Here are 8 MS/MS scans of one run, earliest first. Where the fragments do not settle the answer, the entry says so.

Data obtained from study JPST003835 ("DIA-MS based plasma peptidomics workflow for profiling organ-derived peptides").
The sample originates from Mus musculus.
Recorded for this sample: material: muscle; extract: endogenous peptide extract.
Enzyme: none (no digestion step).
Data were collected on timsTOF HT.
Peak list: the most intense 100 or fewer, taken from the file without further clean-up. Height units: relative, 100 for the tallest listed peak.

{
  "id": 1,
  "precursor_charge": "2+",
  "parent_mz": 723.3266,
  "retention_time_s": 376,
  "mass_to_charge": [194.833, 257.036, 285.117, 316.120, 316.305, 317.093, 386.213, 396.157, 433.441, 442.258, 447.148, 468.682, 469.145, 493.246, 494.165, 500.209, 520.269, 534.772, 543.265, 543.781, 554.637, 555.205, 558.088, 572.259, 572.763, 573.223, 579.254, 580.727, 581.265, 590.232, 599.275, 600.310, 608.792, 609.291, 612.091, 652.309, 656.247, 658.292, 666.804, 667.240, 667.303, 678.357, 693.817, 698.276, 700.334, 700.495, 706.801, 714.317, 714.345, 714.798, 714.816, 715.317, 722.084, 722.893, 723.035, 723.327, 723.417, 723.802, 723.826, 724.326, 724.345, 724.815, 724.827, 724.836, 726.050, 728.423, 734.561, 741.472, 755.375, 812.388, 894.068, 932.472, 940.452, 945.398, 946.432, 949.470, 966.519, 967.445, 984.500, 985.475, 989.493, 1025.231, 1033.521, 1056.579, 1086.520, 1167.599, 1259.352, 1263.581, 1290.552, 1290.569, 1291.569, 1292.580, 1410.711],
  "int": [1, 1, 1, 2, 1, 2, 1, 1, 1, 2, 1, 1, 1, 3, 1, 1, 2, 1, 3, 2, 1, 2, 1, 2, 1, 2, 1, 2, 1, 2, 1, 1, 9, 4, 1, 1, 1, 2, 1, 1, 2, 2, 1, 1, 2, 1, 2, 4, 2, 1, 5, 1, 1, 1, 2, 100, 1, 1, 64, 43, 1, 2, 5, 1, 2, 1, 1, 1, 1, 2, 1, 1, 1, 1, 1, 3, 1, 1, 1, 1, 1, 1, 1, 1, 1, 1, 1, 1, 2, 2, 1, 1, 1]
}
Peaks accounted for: 285.12 y(2)+, 500.21 y(4)+, 599.28 y(5)+, 755.38 y(6)+, 984.50 y(8)+, 543.27 y(9)++, 608.79 y(10)++, 590.23 b(6)+, 946.43 b(9)+, 581.27 b(11)++, 1290.57 b(12)+, 396.16 y(3)-NH3+, 967.45 y(8)-NH3+, 572.26 b(11)-H2O++, 714.32 precursor-H2O++, 714.82 precursor-NH3++, 386.21 internal QTR, 572.76 b(11)-H2O++ iso1, 609.29 y(10)++ iso1, 715.32 precursor-NH3++ iso1, 1291.57 b(12)+ iso1, 1292.58 b(12)+ iso2
Candidate peptides:
  GGDMTQTRVSQEH	confident
Theoretical neutral mass: 1444.6365 Da
Precursor error: +1.5 ppm
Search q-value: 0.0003

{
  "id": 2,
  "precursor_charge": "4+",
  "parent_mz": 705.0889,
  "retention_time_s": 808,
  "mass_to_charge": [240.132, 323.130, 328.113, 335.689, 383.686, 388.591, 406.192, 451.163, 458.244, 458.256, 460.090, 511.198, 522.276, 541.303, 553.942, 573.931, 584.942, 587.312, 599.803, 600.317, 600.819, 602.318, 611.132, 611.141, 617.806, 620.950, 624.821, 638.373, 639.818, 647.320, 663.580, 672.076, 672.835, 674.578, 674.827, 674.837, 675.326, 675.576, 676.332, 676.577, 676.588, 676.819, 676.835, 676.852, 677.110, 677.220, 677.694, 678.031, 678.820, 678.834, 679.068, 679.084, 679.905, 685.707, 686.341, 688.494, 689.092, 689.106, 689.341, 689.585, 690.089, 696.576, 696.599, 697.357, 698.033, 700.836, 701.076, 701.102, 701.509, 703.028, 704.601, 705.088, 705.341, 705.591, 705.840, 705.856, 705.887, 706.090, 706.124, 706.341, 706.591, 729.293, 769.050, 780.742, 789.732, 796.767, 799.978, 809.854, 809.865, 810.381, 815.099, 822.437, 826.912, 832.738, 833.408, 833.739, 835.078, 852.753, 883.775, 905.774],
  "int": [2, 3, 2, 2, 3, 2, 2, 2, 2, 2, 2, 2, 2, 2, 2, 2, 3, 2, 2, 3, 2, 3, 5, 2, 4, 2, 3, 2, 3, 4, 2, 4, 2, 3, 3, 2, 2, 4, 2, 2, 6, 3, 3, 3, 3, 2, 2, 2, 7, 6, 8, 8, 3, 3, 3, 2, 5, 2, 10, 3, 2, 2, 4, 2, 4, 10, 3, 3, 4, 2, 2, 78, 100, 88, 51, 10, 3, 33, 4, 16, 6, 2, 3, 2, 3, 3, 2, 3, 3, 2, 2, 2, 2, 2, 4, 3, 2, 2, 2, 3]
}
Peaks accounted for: 451.16 y(4)+, 599.80 y(10)++, 809.87 y(14)++, 676.33 y(22)++++, 600.32 b(9)++, 810.38 b(13)++, 789.73 b(19)+++, 832.74 b(20)+++, 700.84 precursor-NH3++++, 705.09 precursor++++, 600.82 b(9)++ iso1, 676.58 y(22)++++ iso1, 676.59 y(22)++++ iso1, 676.84 y(22)++++ iso2, 705.34 precursor++++ iso1, 705.59 precursor++++ iso2, 705.84 precursor++++ iso3
Candidate peptides:
  DWRKNIEEKSGM[Oxidation]EGRKKMFESES	likely
  DWRKNIEEKSGMEGRKKM[Oxidation]FESES	unlikely
Taxon: Mus musculus

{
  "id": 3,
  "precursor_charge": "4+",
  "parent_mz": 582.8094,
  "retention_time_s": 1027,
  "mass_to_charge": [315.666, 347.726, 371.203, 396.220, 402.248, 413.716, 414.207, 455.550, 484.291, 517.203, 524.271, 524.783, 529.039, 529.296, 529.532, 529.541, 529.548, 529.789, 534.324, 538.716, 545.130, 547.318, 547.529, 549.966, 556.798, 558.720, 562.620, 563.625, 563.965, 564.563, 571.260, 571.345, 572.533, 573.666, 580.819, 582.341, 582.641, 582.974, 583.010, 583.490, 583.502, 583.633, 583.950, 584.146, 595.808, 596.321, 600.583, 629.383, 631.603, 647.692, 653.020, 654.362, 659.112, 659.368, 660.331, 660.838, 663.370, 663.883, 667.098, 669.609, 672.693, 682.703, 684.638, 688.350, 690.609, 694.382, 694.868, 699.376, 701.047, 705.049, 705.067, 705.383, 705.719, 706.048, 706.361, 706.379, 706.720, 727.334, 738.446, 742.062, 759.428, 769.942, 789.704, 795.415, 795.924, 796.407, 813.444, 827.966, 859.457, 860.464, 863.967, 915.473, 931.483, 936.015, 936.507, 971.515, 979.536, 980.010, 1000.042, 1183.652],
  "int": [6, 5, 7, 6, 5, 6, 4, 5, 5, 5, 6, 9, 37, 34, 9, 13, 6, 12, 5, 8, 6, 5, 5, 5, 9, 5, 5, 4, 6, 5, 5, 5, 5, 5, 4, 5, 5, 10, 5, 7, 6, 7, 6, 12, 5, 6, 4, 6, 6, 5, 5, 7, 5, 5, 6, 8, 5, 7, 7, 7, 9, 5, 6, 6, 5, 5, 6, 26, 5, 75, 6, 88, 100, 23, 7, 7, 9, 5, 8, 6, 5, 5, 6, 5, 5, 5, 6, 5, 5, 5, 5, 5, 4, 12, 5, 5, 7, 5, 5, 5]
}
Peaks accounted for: 371.20 y(3)+, 484.29 y(4)+, 931.48 y(8)+, 595.81 y(10)++, 688.35 y(12)++, 795.42 y(14)++, 859.46 y(15)++, 672.69 y(18)+++, 705.05 y(19)+++, 529.04 y(19)++++, 699.38 b(13)++, 979.54 b(18)++, 413.72 y(7)-H2O++, 414.21 y(7)-NH3++, 971.52 y(17)-NH3++, 1000.04 y(18)-NH3++, 705.38 y(19)+++ iso1, 705.72 y(19)+++ iso2, 706.05 y(19)+++ iso3, 795.92 y(14)++ iso1
Candidate peptides:
  SQPGQLKTIGQMKSQTMLKSH	probable
Theoretical neutral mass: 2327.2090 Da
Precursor error: -0.2 ppm
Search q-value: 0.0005
Taxon: Mus musculus

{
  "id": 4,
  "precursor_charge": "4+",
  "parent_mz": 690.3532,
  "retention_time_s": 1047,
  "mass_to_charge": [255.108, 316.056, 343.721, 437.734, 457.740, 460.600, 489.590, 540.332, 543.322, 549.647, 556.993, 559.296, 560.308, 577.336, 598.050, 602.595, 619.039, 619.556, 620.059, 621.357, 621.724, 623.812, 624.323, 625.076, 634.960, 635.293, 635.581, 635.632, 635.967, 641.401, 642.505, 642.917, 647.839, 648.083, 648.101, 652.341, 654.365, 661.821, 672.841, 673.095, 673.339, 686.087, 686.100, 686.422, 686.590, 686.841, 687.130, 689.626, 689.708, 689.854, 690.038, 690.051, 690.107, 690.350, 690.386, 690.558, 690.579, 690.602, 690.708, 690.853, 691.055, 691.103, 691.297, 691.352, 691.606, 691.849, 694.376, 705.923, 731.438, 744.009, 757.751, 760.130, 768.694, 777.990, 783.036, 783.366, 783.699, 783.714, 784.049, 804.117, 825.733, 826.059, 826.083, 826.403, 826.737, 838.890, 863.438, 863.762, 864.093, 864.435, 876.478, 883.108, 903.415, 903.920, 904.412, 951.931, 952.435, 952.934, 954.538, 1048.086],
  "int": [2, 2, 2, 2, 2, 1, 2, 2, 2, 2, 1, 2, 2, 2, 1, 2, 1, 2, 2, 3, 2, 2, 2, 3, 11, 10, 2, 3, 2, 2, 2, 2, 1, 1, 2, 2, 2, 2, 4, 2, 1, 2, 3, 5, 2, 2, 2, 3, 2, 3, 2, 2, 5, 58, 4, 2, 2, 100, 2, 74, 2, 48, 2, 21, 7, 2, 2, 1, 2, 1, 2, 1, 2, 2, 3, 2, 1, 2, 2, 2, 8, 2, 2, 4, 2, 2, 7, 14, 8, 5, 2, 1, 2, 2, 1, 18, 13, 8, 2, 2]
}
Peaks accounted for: 559.30 y(9)++, 623.81 y(10)++, 838.89 y(14)++, 903.42 y(15)++, 602.60 y(15)+++, 951.93 y(16)++, 634.96 y(16)+++, 783.04 y(20)+++, 825.73 y(21)+++, 619.56 y(21)++++, 863.44 y(22)+++, 641.40 b(6)+, 457.74 y(8)-NH3++, 686.09 precursor-NH3++++, 690.35 precursor++++, 635.29 y(16)+++ iso1, 635.63 y(16)+++ iso2, 635.97 y(16)+++ iso3, 783.37 y(20)+++ iso1, 783.70 y(20)+++ iso2, 903.92 y(15)++ iso1, 952.44 y(16)++ iso1, 952.93 y(16)++ iso2
Candidate peptides:
  AVIKTQSKPEDEADEWARRSSNLQ	probable
Theoretical neutral mass: 2757.3682 Da
Precursor error: +5.6 ppm
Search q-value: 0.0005
Taxon: Mus musculus

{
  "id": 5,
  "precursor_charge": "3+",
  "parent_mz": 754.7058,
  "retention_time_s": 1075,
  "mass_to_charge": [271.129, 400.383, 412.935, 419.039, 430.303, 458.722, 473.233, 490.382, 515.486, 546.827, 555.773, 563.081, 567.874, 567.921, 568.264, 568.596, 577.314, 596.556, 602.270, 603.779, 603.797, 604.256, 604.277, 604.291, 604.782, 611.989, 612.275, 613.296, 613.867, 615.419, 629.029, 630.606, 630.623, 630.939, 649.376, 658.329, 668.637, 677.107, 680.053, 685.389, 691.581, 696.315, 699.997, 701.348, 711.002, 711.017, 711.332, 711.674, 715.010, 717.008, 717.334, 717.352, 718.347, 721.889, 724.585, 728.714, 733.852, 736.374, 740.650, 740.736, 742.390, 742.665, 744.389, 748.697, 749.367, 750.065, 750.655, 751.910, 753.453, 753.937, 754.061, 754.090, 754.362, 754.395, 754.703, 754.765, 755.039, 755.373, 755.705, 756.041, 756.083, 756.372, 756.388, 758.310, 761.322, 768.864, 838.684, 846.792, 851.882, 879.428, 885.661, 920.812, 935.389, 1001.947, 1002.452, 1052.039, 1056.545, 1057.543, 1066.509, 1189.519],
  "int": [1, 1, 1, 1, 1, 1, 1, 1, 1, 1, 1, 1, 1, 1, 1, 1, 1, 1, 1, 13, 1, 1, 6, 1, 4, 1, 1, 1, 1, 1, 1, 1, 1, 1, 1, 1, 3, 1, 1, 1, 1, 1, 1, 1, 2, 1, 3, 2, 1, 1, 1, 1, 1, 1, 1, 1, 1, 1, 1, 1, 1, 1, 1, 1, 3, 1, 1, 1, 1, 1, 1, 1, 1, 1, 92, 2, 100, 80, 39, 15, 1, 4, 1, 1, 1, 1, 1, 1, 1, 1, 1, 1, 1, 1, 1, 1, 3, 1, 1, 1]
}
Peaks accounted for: 430.30 y(4)+, 1056.55 y(10)+, 603.78 b(10)++, 1001.95 b(18)++, 658.33 b(5)-H2O+, 473.23 b(8)-NH3++, 1189.52 b(10)-NH3+, 748.70 precursor-H2O+++, 754.70 precursor+++, 604.28 b(10)++ iso1, 604.78 b(10)++ iso2, 755.04 precursor+++ iso1, 755.37 precursor+++ iso2, 755.71 precursor+++ iso3, 1002.45 b(18)++ iso1, 1057.54 y(10)+ iso1
Candidate peptides:
  RERFSQSAEDPSSSHMGIKI	possible

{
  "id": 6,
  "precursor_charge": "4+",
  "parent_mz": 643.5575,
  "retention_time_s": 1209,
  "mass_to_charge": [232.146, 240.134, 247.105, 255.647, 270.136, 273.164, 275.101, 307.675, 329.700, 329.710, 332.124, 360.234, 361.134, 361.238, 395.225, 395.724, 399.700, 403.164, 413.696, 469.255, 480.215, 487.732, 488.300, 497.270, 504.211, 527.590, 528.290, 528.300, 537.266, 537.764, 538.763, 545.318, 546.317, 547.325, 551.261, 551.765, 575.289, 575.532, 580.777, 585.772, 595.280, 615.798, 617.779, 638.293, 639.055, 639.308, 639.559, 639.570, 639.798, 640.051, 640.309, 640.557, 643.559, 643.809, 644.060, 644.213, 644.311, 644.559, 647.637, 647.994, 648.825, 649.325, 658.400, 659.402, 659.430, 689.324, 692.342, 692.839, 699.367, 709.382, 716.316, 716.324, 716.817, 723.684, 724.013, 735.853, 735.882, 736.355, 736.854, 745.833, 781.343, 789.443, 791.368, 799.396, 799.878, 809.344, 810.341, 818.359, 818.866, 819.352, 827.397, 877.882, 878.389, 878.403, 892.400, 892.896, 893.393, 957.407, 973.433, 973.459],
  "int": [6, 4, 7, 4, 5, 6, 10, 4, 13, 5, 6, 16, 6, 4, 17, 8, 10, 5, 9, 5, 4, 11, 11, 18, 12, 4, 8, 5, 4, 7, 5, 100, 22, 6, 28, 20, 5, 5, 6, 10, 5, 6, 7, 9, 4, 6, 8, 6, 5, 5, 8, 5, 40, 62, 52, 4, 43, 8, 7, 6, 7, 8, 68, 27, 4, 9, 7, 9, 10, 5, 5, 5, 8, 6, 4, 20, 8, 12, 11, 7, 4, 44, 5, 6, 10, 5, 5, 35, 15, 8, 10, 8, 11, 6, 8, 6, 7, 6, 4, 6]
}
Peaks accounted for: 360.23 y(3)+, 488.30 y(4)+, 545.32 y(5)+, 273.16 y(5)++, 658.40 y(6)+, 329.70 y(6)++, 789.44 y(7)+, 395.23 y(7)++, 497.27 y(9)++, 648.83 y(12)++, 692.34 y(13)++, 735.85 y(14)++, 799.88 y(15)++, 723.68 y(20)+++, 615.80 y(23)++++, 275.10 b(2)+, 332.12 b(3)+, 403.16 b(4)+, 504.21 b(5)+, 689.32 b(7)+, 413.70 b(8)++, 973.46 b(9)+, 551.26 b(10)++, 638.29 b(12)++, 818.36 b(16)++, 957.41 b(18)++, 528.29 y(5)-NH3+, 640.31 y(12)-NH3++, 791.37 y(15)-NH3++, 809.34 b(8)-NH3+, 585.77 b(11)-H2O++, 716.32 b(14)-H2O++, 716.82 b(14)-NH3++, 781.34 b(15)-NH3++, 247.11 a(2)+, 639.06 precursor-H2O++++, 639.31 precursor-NH3++++, 643.56 precursor++++, 361.13 internal SSEG, 361.24 y(3)+ iso1, 395.72 y(7)++ iso1, 546.32 y(5)+ iso1, 547.33 y(5)+ iso2, 551.77 b(10)++ iso1, 639.56 precursor-NH3++++ iso1, 643.81 precursor++++ iso1, 644.06 precursor++++ iso2, 644.31 precursor++++ iso3, 649.33 y(12)++ iso1, 659.40 y(6)+ iso1, 692.84 y(13)++ iso1, 724.01 y(20)+++ iso1, 736.36 y(14)++ iso1, 736.85 y(14)++ iso2, 818.87 b(16)++ iso1
Candidate peptides:
  [Gln->pyro-Glu]-QYGATKGHFQSSSSEGFMLGQKGR	confident
Theoretical neutral mass: 2570.1972 Da
Precursor error: +1.4 ppm
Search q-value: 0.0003
Taxon: Mus musculus

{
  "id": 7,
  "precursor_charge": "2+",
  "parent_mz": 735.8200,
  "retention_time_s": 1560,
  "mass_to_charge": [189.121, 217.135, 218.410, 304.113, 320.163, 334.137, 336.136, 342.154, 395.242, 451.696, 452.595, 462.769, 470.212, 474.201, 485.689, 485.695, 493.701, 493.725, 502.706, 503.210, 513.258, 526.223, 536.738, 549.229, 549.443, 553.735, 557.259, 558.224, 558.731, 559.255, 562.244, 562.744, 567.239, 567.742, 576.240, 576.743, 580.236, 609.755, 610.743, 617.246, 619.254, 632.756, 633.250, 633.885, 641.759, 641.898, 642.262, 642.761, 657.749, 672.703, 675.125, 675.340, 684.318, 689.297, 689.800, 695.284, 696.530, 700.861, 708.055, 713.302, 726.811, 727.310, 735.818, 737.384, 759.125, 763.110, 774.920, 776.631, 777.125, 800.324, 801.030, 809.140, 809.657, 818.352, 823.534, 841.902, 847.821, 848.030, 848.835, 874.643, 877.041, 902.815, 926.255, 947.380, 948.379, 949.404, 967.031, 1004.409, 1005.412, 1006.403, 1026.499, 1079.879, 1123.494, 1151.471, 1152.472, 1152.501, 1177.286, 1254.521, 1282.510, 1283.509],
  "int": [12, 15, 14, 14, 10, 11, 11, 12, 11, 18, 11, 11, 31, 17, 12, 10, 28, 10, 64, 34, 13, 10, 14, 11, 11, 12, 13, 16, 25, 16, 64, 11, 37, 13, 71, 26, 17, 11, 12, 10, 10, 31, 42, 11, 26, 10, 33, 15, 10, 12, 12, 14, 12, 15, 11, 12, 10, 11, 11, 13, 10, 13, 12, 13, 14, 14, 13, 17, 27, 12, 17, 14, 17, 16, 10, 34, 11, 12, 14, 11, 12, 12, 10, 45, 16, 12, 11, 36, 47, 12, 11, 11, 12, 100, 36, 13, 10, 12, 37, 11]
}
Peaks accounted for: 189.12 y(2)+, 320.16 y(3)+, 342.15 b(3)+, 470.21 b(4)+, 818.35 b(8)+, 947.38 b(9)+, 474.20 b(9)++, 1004.41 b(10)+, 502.71 b(10)++, 1151.47 b(11)+, 576.24 b(11)++, 1282.51 b(12)+, 641.76 b(12)++, 713.30 b(7)-H2O+, 800.32 b(8)-H2O+, 493.70 b(10)-H2O++, 567.24 b(11)-H2O++, 632.76 b(12)-H2O++, 633.25 b(12)-NH3++, 689.30 b(13)-H2O++, 1254.52 a(12)+, 726.81 precursor-H2O++, 727.31 precursor-NH3++, 735.82 precursor++, 304.11 internal SSE, 334.14 internal EGF, 336.14 internal GFM, 503.21 b(10)++ iso1, 567.74 b(11)-H2O++ iso1, 576.74 b(11)++ iso1, 642.26 b(12)++ iso1, 642.76 b(12)++ iso2, 689.80 b(13)-H2O++ iso1, 948.38 b(9)+ iso1, 1152.47 b(11)+ iso1, 1283.51 b(12)+ iso1
Candidate peptides:
  GHFQSSSSEGFMLG	confident
Theoretical neutral mass: 1469.6245 Da
Precursor error: +0.6 ppm
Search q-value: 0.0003

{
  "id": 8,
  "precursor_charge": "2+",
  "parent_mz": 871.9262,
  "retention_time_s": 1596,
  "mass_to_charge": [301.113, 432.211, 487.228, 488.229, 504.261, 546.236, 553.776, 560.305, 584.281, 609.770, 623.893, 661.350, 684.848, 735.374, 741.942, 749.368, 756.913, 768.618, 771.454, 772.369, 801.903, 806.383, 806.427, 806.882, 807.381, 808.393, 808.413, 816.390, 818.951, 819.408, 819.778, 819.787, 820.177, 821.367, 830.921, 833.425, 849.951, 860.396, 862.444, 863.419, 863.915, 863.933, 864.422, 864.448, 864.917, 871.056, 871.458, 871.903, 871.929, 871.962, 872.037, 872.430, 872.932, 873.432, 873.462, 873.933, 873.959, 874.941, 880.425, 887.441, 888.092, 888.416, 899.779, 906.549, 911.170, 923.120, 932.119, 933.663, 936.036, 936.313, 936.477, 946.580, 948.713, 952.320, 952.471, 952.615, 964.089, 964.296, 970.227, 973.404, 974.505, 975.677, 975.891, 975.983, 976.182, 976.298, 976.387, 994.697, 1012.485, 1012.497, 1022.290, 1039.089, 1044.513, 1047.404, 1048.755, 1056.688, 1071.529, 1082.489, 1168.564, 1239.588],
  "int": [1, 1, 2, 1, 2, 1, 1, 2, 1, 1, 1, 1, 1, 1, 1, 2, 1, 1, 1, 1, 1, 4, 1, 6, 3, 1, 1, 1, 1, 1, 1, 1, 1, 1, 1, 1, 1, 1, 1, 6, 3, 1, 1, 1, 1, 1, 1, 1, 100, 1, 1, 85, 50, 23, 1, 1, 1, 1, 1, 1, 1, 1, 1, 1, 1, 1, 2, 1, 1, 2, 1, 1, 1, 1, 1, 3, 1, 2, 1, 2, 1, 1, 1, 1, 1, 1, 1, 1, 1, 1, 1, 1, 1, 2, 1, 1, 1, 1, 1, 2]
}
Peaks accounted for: 432.21 y(5)+, 560.31 y(6)+, 661.35 y(7)+, 808.41 y(8)+, 1239.59 y(12)+, 504.26 b(4)+, 772.37 b(7)+, 1082.49 b(9)+, 684.85 b(12)++, 806.38 b(15)++, 487.23 b(4)-NH3+, 584.28 b(5)-NH3+, 863.42 precursor-NH3++, 871.93 precursor++, 301.11 internal GGAD, 488.23 b(4)-NH3+ iso1, 806.88 b(15)++ iso1, 807.38 b(15)++ iso2, 863.92 precursor-NH3++ iso1, 864.42 precursor-NH3++ iso2, 864.92 precursor-NH3++ iso3, 872.43 precursor++ iso1, 872.93 precursor++ iso2, 873.43 precursor++ iso3
Candidate peptides:
  KNFNPGNYFTKGGADL	confident
Theoretical neutral mass: 1741.8424 Da
Precursor error: -2.6 ppm
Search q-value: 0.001
Taxon: Mus musculus